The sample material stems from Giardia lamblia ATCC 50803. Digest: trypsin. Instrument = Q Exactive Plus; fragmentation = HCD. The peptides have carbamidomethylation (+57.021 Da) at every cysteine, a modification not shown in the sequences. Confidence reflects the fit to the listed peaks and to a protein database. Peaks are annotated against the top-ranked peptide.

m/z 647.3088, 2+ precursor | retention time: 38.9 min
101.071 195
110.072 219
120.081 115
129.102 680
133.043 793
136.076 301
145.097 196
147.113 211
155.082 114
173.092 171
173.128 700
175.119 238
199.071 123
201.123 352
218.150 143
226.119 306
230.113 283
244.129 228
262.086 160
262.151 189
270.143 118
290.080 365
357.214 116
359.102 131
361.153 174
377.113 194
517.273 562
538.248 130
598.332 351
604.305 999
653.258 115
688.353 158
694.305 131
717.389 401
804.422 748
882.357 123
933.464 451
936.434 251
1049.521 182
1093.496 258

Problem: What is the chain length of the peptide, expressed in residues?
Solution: Peptide length = 12 residues.

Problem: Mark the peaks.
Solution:
y1 +R 175.119
y2 +S 262.151
y5 +PSA 517.273
y6 +S 604.305
y7 +I 717.389
y8 +S 804.422
y9 +E 933.464
y10 +C 1093.496
b2 +SL 201.123
b3 +C 361.153
y10-H2O 2+ 538.248
a2 173.128
CE-CO internal 262.086
CE internal 290.080
CES-H2O internal 359.102
CES internal 377.113
C(cam) immonium 133.043

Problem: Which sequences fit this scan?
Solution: SLCESISPSASR - 99%